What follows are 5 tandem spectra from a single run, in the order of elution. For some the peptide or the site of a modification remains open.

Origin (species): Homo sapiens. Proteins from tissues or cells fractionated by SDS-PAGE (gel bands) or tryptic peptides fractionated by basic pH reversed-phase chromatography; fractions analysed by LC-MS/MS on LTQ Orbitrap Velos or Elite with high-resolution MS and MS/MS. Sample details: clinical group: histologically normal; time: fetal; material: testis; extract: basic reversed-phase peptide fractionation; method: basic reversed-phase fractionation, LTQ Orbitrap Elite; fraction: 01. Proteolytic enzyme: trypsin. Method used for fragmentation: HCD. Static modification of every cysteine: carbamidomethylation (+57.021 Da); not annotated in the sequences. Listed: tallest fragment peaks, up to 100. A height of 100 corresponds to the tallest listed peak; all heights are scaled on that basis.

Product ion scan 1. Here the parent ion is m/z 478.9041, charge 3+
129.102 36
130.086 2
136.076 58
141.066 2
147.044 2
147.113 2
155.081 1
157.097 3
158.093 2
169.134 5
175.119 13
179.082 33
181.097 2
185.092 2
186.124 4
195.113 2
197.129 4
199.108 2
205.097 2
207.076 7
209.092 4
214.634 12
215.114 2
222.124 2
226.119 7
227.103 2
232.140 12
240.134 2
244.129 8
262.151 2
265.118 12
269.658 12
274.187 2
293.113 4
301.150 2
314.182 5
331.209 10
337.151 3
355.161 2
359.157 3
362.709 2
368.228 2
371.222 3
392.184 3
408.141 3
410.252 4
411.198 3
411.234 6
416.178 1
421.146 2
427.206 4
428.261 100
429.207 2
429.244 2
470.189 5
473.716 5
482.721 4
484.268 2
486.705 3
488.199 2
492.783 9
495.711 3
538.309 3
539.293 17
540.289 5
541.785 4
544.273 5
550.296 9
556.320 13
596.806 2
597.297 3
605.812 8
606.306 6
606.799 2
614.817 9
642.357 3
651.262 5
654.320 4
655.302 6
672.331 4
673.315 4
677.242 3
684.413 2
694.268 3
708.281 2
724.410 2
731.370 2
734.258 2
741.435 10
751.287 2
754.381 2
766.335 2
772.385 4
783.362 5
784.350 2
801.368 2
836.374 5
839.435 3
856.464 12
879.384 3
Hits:
1. (carb)-YEDKDGKQPVGR (almost certain, 99%)
PTMs: carbamylation on the N-terminus
Chemical formula: C60H95N19O22
Mass error: +0.4 ppm
Neutral mass: 1433.690 Da
Identified fragments: y4 428.261, immonium Y 136.076, internal VG-CO 129.102, a1 179.082, y5-NH3 539.293, y1 175.119, y5 556.320, y8 856.464, y4²⁺ 214.634, y2 232.140, y3 331.209, y7 741.435, y10²⁺ 550.296, y9²⁺ 492.783, y11²⁺ 614.817, y11-H2O²⁺ 605.812, internal DK 244.129, b1 207.076, internal QP 226.119, y4-NH3 411.234, y11-NH3²⁺ 606.306, internal PV-CO 169.134, y3-NH3 314.182, y4-H2O 410.252, internal PV 197.129, y10-NH3²⁺ 541.785, internal GK 186.124, internal VG 157.097, b5-NH3 677.242, b5 694.268, b8-NH3²⁺ 495.711, y8-NH3 839.435, b7 879.384, internal DKD 359.157, y7²⁺ 371.222, y1-NH3 158.093, internal DGKQ 429.207, y7-NH3 724.410, internal KDGK 429.244, y7-NH3²⁺ 362.709, y2-NH3 215.114, y6 684.413, internal KDG 301.150, y9-NH3²⁺ 484.268, b6-NH3 734.258, internal EDKD 488.199, b6 751.287, internal DKDG 416.178

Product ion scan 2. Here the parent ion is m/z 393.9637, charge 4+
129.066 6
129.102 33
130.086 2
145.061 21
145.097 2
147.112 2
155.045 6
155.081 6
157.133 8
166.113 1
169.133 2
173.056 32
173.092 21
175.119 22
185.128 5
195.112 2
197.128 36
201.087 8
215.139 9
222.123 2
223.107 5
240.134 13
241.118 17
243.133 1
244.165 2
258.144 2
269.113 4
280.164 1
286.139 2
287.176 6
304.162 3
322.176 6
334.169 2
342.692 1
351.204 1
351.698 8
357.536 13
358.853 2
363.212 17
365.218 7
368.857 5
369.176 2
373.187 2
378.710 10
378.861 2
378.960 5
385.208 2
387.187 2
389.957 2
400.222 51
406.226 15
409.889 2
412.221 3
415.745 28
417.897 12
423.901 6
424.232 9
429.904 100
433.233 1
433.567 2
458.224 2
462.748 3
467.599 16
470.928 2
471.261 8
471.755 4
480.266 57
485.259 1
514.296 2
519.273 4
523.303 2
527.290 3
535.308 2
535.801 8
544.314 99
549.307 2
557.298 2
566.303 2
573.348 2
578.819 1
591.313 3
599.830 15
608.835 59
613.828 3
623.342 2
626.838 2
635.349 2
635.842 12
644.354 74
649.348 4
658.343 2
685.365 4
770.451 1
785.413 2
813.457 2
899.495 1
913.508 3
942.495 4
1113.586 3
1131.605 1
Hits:
1. (carb)-EIAEKEKERIER (almost certain, 99%)
PTMs: carbamylation on the N-terminus
Chemical formula: C65H113N21O24
Mass error: -0.7 ppm
Neutral mass: 1571.826 Da
Identified fragments: y10³⁺ 429.904, y8²⁺ 544.314, y10²⁺ 644.354, y9²⁺ 608.835, y7²⁺ 480.266, y3-NH3 400.222, b1 173.056, y6²⁺ 415.745, y1 175.119, internal AE-CO 173.092, a1 145.061, y8³⁺ 363.212, y11³⁺ 467.599, y9-H2O²⁺ 599.830, y9³⁺ 406.226, y10-NH3²⁺ 635.842, b10³⁺+i 424.232, internal IE-CO 215.139, y8-NH3²⁺ 535.801, internal IA-CO 157.133, y7-H2O²⁺ 471.261, y5²⁺ 351.698, internal AE 201.087, b10³⁺ 423.901, y4²⁺ 287.176, internal IA 185.128, y5-NH3 685.365, y7-NH3²⁺ 471.755, y7-NH3 942.495, y2 304.162, b8³⁺ 334.169, y8-H2O²⁺ 535.308, y4 573.348, internal EKE 387.187, y6-NH3 813.457, b10²⁺ 635.349, internal AEKE 458.224, a2 258.144, b2 286.139, internal EKE-H2O 369.176, y5-H2O²⁺ 342.692, internal IE 243.133

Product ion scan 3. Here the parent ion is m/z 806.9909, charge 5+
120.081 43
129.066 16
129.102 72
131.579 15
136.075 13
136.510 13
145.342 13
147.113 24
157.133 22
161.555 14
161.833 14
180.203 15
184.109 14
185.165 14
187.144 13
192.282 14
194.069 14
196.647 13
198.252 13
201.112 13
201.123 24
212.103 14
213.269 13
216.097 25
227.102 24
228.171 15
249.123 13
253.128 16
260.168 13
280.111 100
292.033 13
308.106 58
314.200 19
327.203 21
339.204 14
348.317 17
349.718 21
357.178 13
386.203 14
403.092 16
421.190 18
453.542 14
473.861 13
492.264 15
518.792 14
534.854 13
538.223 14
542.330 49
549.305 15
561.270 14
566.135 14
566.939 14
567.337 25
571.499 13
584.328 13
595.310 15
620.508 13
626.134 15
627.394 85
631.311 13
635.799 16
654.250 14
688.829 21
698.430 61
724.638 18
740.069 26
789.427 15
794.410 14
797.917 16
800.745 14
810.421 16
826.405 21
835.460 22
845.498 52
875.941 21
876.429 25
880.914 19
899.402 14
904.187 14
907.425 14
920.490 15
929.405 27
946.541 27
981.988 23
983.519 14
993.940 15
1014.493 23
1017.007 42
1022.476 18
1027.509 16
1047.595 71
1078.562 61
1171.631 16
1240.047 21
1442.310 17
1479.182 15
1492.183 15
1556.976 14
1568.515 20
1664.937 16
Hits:
1. CFICNSQDPYHETLNPDSHLIENVVTTFAPNRLK via the M+1 peak (about even, 55%)
Neutral mass: 4029.918 Da (M+1 peak)
Identified fragments: a2 280.111, y5 627.394, y1-H2O 129.102, y9 1047.595, y6 698.430, b2 308.106, y7 845.498, immonium F 120.081, y8 946.541, y1 147.113, y6²⁺ 349.718, y5²⁺ 314.200, b3 421.190, internal IEN 357.178, immonium Y 136.075

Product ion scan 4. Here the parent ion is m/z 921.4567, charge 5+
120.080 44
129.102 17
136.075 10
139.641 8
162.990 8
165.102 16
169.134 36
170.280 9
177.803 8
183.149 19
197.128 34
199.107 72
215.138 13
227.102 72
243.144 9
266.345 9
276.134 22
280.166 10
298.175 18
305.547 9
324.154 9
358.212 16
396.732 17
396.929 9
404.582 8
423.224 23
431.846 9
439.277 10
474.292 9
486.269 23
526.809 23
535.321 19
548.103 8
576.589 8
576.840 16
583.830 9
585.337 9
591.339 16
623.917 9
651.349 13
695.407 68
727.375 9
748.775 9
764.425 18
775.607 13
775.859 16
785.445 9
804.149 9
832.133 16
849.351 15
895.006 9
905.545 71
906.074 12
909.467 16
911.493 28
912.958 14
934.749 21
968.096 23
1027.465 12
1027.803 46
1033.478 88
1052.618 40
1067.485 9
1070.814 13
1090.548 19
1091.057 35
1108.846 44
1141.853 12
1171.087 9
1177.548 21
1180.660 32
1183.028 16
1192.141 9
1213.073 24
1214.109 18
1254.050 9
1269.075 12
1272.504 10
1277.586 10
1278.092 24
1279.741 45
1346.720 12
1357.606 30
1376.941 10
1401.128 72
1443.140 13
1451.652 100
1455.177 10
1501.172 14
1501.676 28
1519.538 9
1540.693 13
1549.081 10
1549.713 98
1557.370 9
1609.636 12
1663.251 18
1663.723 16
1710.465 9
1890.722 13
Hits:
1. KPTPASIPLFQVPEPVTSCEAYEEDRETFMNKFIYEIAR (highly likely, 90%)
PTMs: only the fixed ones
Chemical formula: C208H316N50O64S2
Mass error: +0.4 ppm
Neutral mass: 4602.247 Da
Identified fragments: y23²⁺ 1451.652, y25²⁺ 1549.713, y25³⁺ 1033.478, internal PT 199.107, internal PE 227.102, y22²⁺ 1401.128, b9 905.545, b7 695.407, b12 1279.741, immonium F 120.080, y27³⁺ 1108.846, b10 1052.618, internal VP-CO 169.134, internal VP 197.128, b11 1180.660, y21²⁺ 1357.606, y24²⁺+i 1501.676, y7 911.493, y20²⁺+i 1278.092, y19²⁺ 1213.073, internal VPEP 423.224, y23³⁺ 968.096, b10²⁺ 526.809, internal PLFQ 486.269, internal FQ 276.134, y18²⁺ 1177.548, internal SIP 298.175, y6 764.425, b8²⁺ 396.732, y14²⁺ 909.467, internal PLF 358.212, y24²⁺ 1501.172, y23-NH3²⁺ 1443.140, y25-H2O²⁺ 1540.693, y5 651.349, y28³⁺ 1141.853, y20-NH3²⁺ 1269.075, immonium Y 136.075, internal SIP-H2O 280.166, y20²⁺ 1277.586, internal PLFQV 585.337, internal NK 243.144, internal PEP 324.154

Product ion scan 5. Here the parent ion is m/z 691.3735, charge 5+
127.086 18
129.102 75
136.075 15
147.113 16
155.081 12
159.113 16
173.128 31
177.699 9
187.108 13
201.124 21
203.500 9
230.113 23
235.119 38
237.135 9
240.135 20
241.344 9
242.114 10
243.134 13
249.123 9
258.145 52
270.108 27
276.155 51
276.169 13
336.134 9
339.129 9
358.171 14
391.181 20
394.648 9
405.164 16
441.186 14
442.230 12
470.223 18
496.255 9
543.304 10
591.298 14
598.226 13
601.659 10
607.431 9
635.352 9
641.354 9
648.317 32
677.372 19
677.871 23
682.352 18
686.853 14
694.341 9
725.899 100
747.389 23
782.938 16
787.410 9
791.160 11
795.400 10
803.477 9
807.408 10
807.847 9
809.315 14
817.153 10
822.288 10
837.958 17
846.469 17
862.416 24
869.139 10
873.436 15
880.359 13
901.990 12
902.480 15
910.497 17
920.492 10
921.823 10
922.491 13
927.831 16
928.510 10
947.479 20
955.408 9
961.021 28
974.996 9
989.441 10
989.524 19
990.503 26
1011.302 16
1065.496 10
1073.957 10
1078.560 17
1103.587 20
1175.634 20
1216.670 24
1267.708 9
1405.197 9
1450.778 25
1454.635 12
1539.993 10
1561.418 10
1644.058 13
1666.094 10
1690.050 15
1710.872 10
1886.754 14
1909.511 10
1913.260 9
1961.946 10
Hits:
1. (carb)-KDSLSVNEFKELVTQQLPHLLKDVGSLDEK (almost certain, 99%)
PTMs: carbamylation on the N-terminus
Chemical formula: C152H250N40O51
Mass error: +3.3 ppm
Neutral mass: 3451.831 Da
Identified fragments: y13²⁺ 725.899, y1-H2O 129.102, y2-H2O 258.145, y2 276.155, y6 648.317, y17²⁺ 961.021, b2-NH3 270.108, y9 990.503, y13 1450.778, y11 1216.670, y8 862.416, y12²⁺+i 677.871, y7 747.389, b20²⁺ 1175.634, y10 1103.587, y3 391.181, y12²⁺ 677.372, y26³⁺ 989.524, b4-NH3 470.223, y15-NH3²⁺ 837.958, y16²⁺ 910.497, y15²⁺ 846.469, y1 147.113, internal TQQ 358.171, y5 591.298, y16-NH3²⁺ 901.990